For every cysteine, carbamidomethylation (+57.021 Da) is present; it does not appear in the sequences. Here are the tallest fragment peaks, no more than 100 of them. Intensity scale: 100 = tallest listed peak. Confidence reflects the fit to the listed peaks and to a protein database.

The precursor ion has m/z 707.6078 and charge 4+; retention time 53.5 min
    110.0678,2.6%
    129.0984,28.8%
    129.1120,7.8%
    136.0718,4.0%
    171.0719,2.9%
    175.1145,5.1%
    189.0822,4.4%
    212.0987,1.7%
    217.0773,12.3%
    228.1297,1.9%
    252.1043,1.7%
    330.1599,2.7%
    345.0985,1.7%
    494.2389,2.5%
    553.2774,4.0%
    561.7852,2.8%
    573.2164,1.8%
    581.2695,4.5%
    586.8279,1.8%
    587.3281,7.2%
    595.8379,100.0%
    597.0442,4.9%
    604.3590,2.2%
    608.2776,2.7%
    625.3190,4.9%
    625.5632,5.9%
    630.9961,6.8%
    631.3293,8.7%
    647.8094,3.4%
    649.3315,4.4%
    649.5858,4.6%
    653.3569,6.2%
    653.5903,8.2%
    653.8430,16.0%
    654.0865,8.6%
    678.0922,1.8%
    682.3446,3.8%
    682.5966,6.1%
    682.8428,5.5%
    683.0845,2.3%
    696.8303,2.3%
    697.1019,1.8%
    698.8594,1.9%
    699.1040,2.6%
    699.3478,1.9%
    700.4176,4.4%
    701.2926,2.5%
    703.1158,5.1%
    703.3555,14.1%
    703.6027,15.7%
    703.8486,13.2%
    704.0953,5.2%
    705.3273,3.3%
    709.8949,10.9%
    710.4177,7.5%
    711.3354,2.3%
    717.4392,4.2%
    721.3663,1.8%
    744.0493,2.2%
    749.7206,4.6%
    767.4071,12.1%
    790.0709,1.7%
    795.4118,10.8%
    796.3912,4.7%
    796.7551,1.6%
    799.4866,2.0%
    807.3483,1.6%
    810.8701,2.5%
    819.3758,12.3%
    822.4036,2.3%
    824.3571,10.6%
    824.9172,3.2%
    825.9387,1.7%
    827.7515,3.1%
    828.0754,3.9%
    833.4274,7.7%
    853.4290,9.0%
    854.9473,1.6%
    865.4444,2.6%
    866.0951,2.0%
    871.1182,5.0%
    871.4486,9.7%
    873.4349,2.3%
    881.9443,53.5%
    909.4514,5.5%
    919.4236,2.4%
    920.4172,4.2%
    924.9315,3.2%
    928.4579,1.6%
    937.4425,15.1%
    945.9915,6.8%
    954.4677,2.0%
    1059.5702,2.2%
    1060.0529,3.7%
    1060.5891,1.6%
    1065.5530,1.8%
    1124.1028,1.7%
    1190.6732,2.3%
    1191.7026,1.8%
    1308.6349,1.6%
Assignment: TDLNHENLKGGDDLDPNYVLSSRVR
Estimated probability: 99%
Modifications: none | Monoisotopic mass: 2826.3896 Da | Precursor error: +4.4 ppm | Share of listed intensity explained: 72% | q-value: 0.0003 | Protein match: Creatine kinase M-type (CKM, A0A6J0T6F6) | Organism: Pogona vitticeps | Observed mass: 2826.402 Da
Ion assignments:
494.2389 → int. LNHE
553.2774 → b10-NH3^2+
561.7852 → b10^2+
581.2695 → b5
586.8279 → y10-H2O^2+
587.3281 → y5-NH3
595.8379 → y10^2+
604.3590 → y5
625.3190 → y22^4+
630.9961 → y17^3+
631.3293 → y17^3+ isotope
647.8094 → b12^2+
653.3569 → y11^2+
653.5903 → y23^4+
653.8430 → y23^4+ isotope
682.3446 → y24^4+
682.5966 → y24^4+ isotope
682.8428 → y24^4+ 2nd isotope
700.4176 → y6-NH3
703.1158 → p-H2O^4+
703.3555 → p-NH3^4+
703.6027 → p-NH3^4+ isotope
703.8486 → p-NH3^4+ 2nd isotope
704.0953 → p-NH3^4+ 3rd isotope
705.3273 → b13^2+
709.8949 → y12^2+
717.4392 → y6
749.7206 → y20^3+
767.4071 → y13^2+
795.4118 → y21^3+
799.4866 → y7-NH3
810.8701 → b15-NH3^2+
819.3758 → b15^2+
824.3571 → b7
824.9172 → y14^2+
833.4274 → y22^3+
853.4290 → y15^2+
871.1182 → y23^3+
871.4486 → y23^3+ isotope
873.4349 → y16-NH3^2+
881.9443 → y16^2+
909.4514 → y24^3+
919.4236 → b8-H2O
920.4172 → b8-NH3
924.9315 → b17^2+
937.4425 → b8
945.9915 → y17^2+
1059.5702 → y19^2+
1065.5530 → b9
1190.6732 → y10

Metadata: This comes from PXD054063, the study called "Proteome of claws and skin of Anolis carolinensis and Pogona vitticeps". The study's record names Anolis carolinensis and Pogona vitticeps. Experimental condition: material: back skin. Cleavage enzyme: trypsin. Recorded with HCD fragmentation (instrument: Orbitrap Exploris 480).